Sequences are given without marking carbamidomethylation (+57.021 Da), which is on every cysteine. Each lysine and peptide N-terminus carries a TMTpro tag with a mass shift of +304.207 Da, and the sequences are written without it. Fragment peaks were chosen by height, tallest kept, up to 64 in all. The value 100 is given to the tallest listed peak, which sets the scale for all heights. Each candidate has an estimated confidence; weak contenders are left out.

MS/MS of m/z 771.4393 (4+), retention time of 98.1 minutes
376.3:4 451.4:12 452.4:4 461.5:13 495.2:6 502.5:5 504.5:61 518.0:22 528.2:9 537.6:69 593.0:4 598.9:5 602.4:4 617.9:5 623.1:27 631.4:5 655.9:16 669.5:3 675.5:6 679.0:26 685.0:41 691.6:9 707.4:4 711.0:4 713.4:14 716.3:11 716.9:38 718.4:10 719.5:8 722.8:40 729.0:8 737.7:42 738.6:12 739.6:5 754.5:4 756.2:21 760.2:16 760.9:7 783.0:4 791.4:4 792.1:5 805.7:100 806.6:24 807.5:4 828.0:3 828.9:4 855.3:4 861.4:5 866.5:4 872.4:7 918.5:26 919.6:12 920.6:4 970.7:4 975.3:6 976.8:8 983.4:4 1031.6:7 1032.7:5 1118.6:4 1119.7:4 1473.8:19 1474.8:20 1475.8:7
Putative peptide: APEKPLHEVPSGNSLLSSETILR (0.99)
Formula: C124[13C]14H230N32[15N]4O42; Calculated monoisotopic mass: 3081.7319 Da; Share of listed intensity explained: 52%; Backbone bonds with an ion: 15 of 22; Source protein: SH3 domain-containing kinase-binding protein 1 (SH3KBP1, Q96B97); Location: 69-91; Order not shown by the fragments: P2-E3, P10-N13, T20-R23
Assignments: 502.5 y4, 631.4 y5, 718.4 y6, 918.5 y8, 1031.6 y9, 1118.6 y10, 1473.8 y14, 737.7 y14++, 976.8 y18++, 828.0 y20+++, 376.3 b1, 602.4 b3, 518.0 b4++, 623.1 b6++, 691.6 b7++, 756.2 b8++, 983.4 b13++, 655.9 b13+++, 685.0 b14+++, 722.8 b15+++, 760.2 b16+++, 805.7 b9++ or y7, 919.6 y8 M+1, 1032.7 y9 M+1, 1474.8 y14 M+1

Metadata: Species sampled: Homo sapiens. HEK293T lysate mixed with EGTA, CaCl2, MgCl2 or both, heated 42-62 °C, soluble fraction collected; reduced, alkylated, SP3 cleanup, LysC/trypsin digestion, TMTpro labelling, fractionation; Orbitrap Eclipse LC-MS/MS. Experimental condition: strain: HEK293T; material: cell lysate, soluble fraction after heating; treatment: thermal gradient 42-62 °C (PISA); fraction: 3. The peptides result from digestion with trypsin. Data were collected with CID fragmentation on Orbitrap Eclipse. Fragment masses are of low resolution, good to about 0.5 m/z.